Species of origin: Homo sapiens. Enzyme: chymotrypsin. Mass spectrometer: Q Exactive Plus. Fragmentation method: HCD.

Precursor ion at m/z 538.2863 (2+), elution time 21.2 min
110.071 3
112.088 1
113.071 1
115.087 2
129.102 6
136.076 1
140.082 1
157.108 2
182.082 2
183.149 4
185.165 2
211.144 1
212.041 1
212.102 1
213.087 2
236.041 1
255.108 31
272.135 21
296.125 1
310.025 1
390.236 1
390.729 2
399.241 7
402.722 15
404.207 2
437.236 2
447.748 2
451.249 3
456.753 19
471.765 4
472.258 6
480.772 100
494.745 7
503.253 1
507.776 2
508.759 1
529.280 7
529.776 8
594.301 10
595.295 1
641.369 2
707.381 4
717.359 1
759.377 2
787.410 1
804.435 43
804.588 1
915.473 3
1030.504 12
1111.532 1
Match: DRPIGGR[+28.0313]GGY
Estimated probability: 85%
PTMs: dimethylation on R7 | Chemical formula: C46H74N16O14 | Theoretical neutral mass: 1074.5570 Da | Precursor error: +0.9 ppm | Intensity explained: 73% | Source protein: Heterogeneous nuclear ribonucleoprotein H3 (HNRNPH3, P31942) | Organism: Homo sapiens | Measured neutral mass: 1074.558 Da | Residues the ladder does not order: G5-R7
Annotated peaks: 480.772 = y9++; 804.435 = y8; 255.108 = b2-NH3; 272.135 = b2; 402.722 = y8++; 594.301 = y6; 529.776 = prec-NH3++; 529.280 = prec-H2O++; 472.258 = y9-NH3++; 183.149 = internal PI-CO; 707.381 = y7; 390.729 = b7++; 182.082 = y1; 447.748 = b9++; 112.088 = immonium R-NH3; 136.076 = immonium Y; 787.410 = y8-NH3; 296.125 = y3; 211.144 = internal PI